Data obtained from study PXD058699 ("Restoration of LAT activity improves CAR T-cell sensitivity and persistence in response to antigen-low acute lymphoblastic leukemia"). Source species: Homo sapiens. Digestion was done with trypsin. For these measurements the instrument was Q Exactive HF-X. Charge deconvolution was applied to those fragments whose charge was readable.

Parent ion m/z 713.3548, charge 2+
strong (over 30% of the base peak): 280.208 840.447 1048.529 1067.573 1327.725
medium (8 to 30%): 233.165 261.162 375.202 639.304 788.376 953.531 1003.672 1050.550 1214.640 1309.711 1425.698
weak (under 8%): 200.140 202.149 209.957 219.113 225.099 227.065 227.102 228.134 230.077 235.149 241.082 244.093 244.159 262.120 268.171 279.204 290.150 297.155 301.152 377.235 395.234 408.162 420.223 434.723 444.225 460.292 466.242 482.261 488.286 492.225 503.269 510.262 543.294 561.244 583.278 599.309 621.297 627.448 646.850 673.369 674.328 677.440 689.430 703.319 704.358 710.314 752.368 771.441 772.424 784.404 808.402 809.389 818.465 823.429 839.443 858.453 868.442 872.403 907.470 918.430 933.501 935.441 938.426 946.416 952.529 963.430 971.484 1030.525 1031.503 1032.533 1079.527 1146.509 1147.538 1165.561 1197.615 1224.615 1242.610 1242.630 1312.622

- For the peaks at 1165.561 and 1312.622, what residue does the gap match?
  The match is phenylalanine (F): gap 147.061, residue mass 147.068.

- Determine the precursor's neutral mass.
  M = (m/z − 1.00728) × 2 = 1424.695 Da.

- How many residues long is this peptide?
  Its length is 11 residues.

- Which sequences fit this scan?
  - LFNLS[Phospho]K[Label:2H(4)]EDDVR[Label:13C(6)]	0.99

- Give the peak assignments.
  y2 (280.21) | y3 (395.23) | y4 (510.26) | y5 (639.30) | y7 (938.43) | y9 (1165.56) | y9^2 (583.28) | y10 (1312.62) | b2 (261.16) | b3 (375.20) | b4 (488.29) | b9 (1146.51) | y5-H2O (621.30) | y7-H3PO4 (840.45) | y8-H3PO4 (953.53) | y9-H3PO4 (1067.57) | y9-H2O (1147.54) | y10-H3PO4 (1214.64) | b6-H3PO4 (689.43) | b7-H3PO4 (818.47) | b8-H3PO4 (933.50) | b9-H3PO4 (1048.53) | a2 (233.17) | a4 (460.29) | p-H2O^2 (704.36) | p (1425.70) | internal-NL-CO (200.14) | internal-NL (228.13) | internal-FN (262.12) | internal-K[Label:2H(4)]EDD (492.23)

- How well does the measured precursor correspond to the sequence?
  By calculation the m/z is 713.3546, which means an error of +0.3 ppm.

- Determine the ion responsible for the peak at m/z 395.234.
  m/z 395.234: y3, the last 3 residues (DVR), charge 1+.

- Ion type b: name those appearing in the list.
  b2, b3, b4 and b9.